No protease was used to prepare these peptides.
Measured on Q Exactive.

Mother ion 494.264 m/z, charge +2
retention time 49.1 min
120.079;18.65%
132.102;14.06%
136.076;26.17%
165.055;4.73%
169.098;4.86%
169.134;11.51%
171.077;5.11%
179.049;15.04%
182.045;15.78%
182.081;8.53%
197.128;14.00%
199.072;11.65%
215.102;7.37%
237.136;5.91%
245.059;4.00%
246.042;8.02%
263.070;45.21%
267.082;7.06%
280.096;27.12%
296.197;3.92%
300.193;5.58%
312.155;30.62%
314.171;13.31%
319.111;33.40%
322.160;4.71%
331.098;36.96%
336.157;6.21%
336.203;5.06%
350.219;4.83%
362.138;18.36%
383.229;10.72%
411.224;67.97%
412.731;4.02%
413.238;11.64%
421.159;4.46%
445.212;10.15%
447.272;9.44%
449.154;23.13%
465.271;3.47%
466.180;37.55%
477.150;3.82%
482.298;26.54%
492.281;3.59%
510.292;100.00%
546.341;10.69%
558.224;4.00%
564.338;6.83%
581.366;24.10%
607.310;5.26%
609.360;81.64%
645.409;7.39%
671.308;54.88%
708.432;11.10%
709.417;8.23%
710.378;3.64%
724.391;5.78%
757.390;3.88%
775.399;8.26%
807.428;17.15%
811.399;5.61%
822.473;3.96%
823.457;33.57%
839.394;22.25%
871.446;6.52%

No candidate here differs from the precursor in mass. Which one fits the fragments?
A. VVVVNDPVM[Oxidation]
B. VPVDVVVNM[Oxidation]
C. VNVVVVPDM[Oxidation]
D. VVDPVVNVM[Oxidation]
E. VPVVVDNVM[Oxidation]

VPVDVVVNM[Oxidation] (B). Matching b and y ions: 1 for A, 8 for B, 1 for C, 5 for D and 4 for E.

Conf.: 99%
Peak identities: 169.134 = a2 | 197.128 = b2 | 263.070 = y2-NH3 | 280.096 = y2 | 296.197 = b3 | 312.155 = internal-PVD | 314.171 = internal-VDV | 362.138 = y3-NH3 | 383.229 = a4 | 411.224 = b4 | 413.238 = internal-VDVV | 482.298 = a5 | 492.281 = b5-H2O | 510.292 = b5 | 581.366 = a6 | 609.360 = b6 | 708.432 = b7 | 822.473 = b8